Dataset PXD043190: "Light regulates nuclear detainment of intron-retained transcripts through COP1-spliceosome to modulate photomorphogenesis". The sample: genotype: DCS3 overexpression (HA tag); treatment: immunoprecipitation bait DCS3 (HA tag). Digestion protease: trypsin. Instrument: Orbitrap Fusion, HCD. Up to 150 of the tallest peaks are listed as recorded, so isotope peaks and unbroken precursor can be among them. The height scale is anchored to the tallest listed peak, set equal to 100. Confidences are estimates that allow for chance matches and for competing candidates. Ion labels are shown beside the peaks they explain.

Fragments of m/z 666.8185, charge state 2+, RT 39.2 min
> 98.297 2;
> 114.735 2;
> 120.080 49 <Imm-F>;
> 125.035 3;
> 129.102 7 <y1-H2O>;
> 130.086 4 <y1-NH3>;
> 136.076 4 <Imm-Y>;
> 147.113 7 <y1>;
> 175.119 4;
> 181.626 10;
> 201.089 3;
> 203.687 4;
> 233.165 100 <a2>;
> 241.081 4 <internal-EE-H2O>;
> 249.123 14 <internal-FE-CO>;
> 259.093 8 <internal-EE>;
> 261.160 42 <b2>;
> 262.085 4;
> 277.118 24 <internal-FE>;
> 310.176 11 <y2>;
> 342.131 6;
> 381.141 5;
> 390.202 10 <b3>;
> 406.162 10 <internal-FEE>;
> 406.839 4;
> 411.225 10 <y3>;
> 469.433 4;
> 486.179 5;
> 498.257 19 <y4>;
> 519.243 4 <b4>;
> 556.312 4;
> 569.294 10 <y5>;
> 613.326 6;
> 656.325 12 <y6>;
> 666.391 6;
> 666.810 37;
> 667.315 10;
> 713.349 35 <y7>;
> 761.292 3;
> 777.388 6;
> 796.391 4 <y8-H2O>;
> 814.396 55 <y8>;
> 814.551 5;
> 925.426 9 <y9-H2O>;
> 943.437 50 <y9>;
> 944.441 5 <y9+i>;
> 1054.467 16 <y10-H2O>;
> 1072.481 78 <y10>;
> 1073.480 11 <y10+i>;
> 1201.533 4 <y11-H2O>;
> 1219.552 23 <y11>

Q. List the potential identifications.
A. {"IFEETGSASTYK": 0.99}